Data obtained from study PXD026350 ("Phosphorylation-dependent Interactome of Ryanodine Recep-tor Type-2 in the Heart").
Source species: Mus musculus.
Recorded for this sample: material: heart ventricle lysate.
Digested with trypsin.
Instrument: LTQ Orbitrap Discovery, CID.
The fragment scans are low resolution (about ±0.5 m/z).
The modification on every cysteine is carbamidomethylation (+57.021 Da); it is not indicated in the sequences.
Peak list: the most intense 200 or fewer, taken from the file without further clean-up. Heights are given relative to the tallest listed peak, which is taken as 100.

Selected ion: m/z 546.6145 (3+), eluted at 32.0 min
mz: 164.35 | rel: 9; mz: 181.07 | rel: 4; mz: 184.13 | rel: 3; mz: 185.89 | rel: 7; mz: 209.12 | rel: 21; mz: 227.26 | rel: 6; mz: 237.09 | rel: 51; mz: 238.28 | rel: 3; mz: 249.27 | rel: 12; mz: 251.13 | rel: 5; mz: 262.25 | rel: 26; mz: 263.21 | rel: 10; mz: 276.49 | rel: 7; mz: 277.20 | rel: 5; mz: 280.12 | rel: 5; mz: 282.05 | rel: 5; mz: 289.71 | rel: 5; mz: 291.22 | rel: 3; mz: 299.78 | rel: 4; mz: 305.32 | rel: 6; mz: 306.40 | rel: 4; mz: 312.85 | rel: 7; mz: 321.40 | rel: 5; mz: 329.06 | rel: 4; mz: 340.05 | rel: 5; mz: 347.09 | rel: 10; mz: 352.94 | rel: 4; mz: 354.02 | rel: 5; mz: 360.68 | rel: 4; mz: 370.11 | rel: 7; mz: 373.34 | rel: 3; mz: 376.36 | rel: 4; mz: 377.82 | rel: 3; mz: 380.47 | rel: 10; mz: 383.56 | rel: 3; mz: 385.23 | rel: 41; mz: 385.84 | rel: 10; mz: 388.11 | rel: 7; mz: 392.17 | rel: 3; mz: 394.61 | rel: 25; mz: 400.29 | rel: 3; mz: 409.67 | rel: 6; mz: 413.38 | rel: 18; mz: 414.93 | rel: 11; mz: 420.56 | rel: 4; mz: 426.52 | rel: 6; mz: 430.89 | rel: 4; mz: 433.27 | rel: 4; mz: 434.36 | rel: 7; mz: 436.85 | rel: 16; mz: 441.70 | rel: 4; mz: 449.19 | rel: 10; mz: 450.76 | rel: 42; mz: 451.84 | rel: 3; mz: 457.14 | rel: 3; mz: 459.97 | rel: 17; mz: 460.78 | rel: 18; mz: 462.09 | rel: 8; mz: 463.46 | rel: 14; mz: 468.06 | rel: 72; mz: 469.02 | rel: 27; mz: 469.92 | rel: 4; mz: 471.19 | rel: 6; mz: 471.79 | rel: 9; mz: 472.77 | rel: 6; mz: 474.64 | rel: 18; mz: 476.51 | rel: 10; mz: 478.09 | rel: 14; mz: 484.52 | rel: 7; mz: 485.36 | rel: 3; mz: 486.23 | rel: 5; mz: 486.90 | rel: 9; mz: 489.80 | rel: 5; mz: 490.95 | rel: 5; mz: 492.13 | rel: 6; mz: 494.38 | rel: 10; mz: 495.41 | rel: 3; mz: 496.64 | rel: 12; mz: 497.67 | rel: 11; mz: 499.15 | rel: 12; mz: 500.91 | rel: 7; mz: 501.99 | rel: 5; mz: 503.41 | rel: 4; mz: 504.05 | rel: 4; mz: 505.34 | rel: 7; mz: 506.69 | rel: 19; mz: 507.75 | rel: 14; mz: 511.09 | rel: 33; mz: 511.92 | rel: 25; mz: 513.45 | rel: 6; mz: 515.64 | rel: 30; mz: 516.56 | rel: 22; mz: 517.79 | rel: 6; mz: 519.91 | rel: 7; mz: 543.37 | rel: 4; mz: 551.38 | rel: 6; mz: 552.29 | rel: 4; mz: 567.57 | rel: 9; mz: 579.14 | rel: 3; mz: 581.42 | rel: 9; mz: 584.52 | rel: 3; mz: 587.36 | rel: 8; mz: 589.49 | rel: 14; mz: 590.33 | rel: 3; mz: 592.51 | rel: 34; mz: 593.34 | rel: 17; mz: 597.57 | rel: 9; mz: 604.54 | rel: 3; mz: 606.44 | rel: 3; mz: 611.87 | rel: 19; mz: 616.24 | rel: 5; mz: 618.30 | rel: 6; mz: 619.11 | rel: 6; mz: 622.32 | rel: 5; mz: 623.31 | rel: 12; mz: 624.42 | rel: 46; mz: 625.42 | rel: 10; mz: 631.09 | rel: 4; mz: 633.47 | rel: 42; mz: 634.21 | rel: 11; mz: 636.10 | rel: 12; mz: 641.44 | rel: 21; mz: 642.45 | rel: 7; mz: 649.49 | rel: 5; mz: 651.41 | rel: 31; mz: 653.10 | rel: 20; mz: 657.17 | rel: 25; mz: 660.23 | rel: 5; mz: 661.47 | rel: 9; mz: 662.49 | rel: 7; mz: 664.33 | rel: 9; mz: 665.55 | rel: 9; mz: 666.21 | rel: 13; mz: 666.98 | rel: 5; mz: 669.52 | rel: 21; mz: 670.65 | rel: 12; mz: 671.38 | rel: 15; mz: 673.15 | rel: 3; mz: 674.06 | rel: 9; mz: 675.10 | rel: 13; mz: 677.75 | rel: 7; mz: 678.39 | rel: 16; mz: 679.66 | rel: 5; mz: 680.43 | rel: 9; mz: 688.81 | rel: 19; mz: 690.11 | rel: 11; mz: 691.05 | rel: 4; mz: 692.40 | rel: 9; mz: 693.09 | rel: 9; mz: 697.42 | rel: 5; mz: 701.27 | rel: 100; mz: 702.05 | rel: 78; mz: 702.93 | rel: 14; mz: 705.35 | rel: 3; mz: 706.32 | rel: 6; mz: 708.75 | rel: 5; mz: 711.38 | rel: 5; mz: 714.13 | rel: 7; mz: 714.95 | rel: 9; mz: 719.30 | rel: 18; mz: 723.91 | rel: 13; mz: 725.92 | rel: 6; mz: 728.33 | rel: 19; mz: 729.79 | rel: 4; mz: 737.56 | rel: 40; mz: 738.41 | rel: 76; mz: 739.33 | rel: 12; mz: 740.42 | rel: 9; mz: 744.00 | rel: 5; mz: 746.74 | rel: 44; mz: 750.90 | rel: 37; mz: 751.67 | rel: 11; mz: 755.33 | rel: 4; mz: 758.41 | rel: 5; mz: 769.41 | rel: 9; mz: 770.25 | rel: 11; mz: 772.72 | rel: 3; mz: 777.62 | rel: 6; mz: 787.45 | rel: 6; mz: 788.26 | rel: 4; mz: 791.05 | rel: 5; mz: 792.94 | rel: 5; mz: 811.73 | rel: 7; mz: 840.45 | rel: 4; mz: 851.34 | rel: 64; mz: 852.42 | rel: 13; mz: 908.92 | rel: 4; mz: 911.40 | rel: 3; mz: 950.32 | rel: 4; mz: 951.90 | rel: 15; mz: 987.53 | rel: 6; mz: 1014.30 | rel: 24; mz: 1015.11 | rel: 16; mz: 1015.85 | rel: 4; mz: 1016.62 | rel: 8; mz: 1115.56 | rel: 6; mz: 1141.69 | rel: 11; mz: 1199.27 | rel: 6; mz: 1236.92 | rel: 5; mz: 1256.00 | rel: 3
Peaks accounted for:
| m/z | ion |
|---|---|
| 262.25 | y2 |
| 651.41 | y5 |
| 738.41 | y6 |
| 851.34 | y7 |
| 701.27 | y12(2+) |
| 468.06 | y12(3+) |
| 750.90 | y13(2+) |
| 237.09 | b2 |
| 787.45 | b7 |
| 450.76 | b8(2+) |
| 987.53 | b9 |
| 494.38 | b9(2+) |
| 688.81 | b12(2+) |
| 746.74 | b13(2+) |
| 385.23 | b7-18(2+) |
| 737.56 | b13-18(2+) |
| 209.12 | a2 |
| 624.42 | b6 or b11(2+) |
| 739.33 | y6 M+1 |
| 788.26 | b7 M+1 |
| 852.42 | y7 M+1 |
Possible sequences:
#1 HVTTGKYLSLM[Oxidation]EDK (0.99)
Calculated mass: 1636.8131 Da; Source protein: Ryanodine receptor 2 (Ryr2, E9Q401); Stretches of unproven order: T3-Y7, L10-E12